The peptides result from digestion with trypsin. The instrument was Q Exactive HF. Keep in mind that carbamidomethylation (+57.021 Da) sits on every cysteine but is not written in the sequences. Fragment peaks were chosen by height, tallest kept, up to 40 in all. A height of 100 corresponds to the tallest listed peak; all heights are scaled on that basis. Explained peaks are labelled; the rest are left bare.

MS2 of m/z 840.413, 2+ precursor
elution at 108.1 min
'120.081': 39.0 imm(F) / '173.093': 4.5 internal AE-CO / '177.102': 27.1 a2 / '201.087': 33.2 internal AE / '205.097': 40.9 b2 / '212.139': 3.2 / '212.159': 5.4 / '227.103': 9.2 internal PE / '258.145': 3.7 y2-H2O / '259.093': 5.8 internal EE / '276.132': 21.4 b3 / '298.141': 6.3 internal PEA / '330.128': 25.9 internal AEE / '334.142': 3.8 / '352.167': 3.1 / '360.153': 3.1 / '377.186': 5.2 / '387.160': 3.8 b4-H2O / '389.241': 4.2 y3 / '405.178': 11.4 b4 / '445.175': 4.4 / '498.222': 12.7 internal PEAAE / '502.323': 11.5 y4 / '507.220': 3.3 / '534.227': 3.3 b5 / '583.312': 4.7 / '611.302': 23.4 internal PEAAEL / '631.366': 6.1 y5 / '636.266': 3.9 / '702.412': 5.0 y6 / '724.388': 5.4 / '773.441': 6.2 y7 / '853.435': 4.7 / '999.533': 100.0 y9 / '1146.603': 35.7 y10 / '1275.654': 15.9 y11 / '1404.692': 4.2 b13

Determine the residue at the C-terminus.
The residue is lysine (K).

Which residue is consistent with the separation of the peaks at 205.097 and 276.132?
The difference is 71.035, which corresponds to alanine (A), residue mass 71.037.

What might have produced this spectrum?
GFAEEFPEAAELIEK
Est. probability: 0.99